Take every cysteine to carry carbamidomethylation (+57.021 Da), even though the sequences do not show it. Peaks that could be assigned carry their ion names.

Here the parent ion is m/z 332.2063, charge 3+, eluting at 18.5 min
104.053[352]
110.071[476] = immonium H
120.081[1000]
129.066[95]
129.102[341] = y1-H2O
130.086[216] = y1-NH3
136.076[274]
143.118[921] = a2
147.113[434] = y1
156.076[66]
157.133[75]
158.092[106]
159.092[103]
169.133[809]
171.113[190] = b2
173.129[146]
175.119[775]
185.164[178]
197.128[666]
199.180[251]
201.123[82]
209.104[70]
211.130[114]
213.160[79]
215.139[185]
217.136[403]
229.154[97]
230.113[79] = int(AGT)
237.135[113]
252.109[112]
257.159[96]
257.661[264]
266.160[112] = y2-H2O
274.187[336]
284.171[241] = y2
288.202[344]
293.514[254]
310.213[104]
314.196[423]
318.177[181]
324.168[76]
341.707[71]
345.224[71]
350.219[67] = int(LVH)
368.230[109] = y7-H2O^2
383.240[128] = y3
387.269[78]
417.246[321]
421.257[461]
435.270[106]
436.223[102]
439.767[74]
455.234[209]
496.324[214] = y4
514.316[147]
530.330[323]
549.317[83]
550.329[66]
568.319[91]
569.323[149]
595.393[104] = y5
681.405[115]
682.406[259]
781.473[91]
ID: GLAGTVLVHK (99%)
Elemental formula: C45H79N13O12
Error: -0.0 ppm
Matched intensity: 25%
Precursor neutral mass: 993.597 Da
Stretches of unproven order: G1-L2, A3-T5

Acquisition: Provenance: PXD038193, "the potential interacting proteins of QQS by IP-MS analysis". Organism of origin: Arabidopsis thaliana. Recorded for this sample: material: anthers; time: flower stage 12-15; genotype: wild type; extract: anti-FLAG immunoprecipitation. Digestion of the proteins employed trypsin. Spectra from LTQ, fragmentation method HCD.